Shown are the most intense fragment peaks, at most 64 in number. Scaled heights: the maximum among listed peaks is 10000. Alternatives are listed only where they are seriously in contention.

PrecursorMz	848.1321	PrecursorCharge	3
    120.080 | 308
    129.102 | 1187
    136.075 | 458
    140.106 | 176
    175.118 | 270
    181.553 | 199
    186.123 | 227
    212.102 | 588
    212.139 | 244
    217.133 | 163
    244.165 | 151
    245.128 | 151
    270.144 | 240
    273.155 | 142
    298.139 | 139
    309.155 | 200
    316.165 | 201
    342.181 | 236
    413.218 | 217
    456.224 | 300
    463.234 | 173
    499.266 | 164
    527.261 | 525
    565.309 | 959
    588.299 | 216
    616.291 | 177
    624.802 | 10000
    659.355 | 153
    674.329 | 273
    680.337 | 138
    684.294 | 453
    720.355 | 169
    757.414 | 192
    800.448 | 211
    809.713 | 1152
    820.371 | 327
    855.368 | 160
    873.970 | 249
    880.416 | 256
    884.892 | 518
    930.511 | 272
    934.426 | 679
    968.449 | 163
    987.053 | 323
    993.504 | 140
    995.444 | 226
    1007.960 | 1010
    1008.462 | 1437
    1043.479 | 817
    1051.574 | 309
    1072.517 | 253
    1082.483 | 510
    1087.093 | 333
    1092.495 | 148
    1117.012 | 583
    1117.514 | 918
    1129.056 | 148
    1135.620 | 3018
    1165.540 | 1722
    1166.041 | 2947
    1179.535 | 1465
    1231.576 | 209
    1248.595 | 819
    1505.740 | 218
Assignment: SGKPAELLK[Propionyl]MFGIDRDAIAQAVR
Probability correct: 30%
Precursor neutral mass: 2541.374 Da
Peak identities:
- y1, 175.118
- y15^2, 873.970
- y16^2, 930.511
- y17^2, 987.053
- y18^2, 1051.574
- y19^2, 1087.093
- y20^2, 1135.620
- y20^3, 757.414
- b3, 273.155
- immonium F, 120.080

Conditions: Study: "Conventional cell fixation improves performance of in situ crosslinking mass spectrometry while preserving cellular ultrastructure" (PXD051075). The study's record names Escherichia coli and Homo sapiens. The peptides result from digestion with trypsin. Measured on Orbitrap Eclipse (HCD).